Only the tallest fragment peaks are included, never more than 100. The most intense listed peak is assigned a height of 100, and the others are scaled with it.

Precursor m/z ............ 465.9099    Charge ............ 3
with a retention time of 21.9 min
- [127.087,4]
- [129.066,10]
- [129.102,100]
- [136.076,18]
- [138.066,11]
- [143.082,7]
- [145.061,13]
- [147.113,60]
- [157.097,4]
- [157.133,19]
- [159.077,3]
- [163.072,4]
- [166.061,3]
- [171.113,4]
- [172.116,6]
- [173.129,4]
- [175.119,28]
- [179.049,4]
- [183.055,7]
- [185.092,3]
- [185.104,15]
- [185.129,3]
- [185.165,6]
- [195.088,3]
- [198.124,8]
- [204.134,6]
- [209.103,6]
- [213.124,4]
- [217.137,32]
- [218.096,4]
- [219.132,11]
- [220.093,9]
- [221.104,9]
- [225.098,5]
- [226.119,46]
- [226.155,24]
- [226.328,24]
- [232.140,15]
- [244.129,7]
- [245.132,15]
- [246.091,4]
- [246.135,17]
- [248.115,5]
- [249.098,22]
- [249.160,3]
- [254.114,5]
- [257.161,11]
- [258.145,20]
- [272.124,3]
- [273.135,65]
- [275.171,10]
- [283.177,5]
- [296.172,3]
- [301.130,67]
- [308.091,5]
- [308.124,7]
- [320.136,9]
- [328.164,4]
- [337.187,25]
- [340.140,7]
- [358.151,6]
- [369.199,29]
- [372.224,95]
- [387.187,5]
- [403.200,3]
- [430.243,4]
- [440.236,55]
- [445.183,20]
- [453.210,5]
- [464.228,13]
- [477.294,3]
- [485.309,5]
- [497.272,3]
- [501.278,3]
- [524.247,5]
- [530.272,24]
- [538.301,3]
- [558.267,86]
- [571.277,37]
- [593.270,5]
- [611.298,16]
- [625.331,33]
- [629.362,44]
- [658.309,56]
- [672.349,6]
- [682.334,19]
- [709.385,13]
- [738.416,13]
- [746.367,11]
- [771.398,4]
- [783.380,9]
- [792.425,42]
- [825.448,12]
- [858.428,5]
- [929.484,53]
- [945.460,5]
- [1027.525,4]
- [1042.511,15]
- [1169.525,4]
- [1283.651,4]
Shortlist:
  AGPKPSSLSMAHGR: 0.99
Explained intensity: 27% | From protein: Protein bassoon (Bsn, O88778) | Protein positions: 3475-3488 | Organism: Rattus norvegicus | Observed mass: 1394.708 Da | Residues whose order the peaks leave open: A1-G2
Marked peaks: 175.119 y1, 232.140 y2, 369.199 y3, 185.104 y3++, 440.236 y4, 571.277 y5, 658.309 y6, 771.398 y7, 858.428 y8, 945.460 y9, 1042.511 y10, 129.066 b2, 226.119 b3, 538.301 b6, 625.331 b7, 738.416 b8, 825.448 b9, 1027.525 b11, 464.228 y9-H2O++, 337.187 b4-NH3, 198.124 a3, 254.114 PSS-H2O internal, 272.124 PSS internal, 283.177 GPK internal, 403.200 LSMA internal, 497.272 PKPSS internal
Apparently also in the isolation window: HSLDASQGTATGPR, 3+, precursor 466.56. Ions: 225.098 b2, 430.243 y4, 453.210 b4, 501.278 y5, 524.247 b5

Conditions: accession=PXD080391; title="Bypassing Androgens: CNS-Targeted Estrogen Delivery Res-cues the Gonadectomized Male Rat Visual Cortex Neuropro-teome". The material is from Rattus norvegicus. Experimental condition: strain: Brown Norway; material: visual cortex. Protein digestion was performed with trypsin. The measurements were made on Orbitrap Exploris 480.